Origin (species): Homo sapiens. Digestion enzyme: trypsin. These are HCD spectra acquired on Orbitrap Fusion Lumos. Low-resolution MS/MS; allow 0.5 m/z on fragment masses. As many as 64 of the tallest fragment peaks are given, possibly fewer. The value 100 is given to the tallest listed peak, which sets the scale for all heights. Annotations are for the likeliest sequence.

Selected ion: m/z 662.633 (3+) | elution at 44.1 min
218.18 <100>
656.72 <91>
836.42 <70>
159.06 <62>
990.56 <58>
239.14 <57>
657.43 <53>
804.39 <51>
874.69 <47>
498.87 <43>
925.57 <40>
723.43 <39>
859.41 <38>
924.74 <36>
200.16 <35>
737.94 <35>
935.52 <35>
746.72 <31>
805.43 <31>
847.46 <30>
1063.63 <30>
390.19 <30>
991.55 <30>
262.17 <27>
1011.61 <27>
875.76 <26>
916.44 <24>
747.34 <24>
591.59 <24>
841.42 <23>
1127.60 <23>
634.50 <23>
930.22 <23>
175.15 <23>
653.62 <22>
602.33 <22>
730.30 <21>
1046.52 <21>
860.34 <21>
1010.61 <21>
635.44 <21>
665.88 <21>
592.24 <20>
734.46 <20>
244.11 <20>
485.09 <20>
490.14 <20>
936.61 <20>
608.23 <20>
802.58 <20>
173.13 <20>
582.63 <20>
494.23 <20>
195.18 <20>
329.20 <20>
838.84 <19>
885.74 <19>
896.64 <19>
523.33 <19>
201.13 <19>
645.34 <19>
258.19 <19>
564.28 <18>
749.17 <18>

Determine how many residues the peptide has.
15 amino acid residues.

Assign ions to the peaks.
y2 = 218.18, parent-H2O^3+ = 656.72, imm(W) = 159.06, y7 = 990.56, b2 = 239.14, y5 = 657.43, y6 = 804.39, y13^2+ = 874.69, b8^2+ = 498.87, b7 = 859.41, y14^2+ = 924.74, y2-H2O = 200.16, b11-H2O^2+ = 737.94, b11^2+ = 746.72, y6 isotope = 805.43, y7 isotope = 991.55, b7-H2O = 841.42, y8 = 1127.60, b5 = 602.33, b6 = 730.30, b7 isotope = 860.34, b9^2+ = 592.24, y4 = 494.23, y3-H2O or y5^2+ = 329.20, y12^2+ = 838.84, y8^2+ = 564.28

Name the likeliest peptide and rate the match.
HTAEYQEHWFYFEAK
Estimated probability: 99%

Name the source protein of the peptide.
Inactive ADP-ribosyltransferase ARH2 (ADPRHL1, Q8NDY3), residues 213 to 227.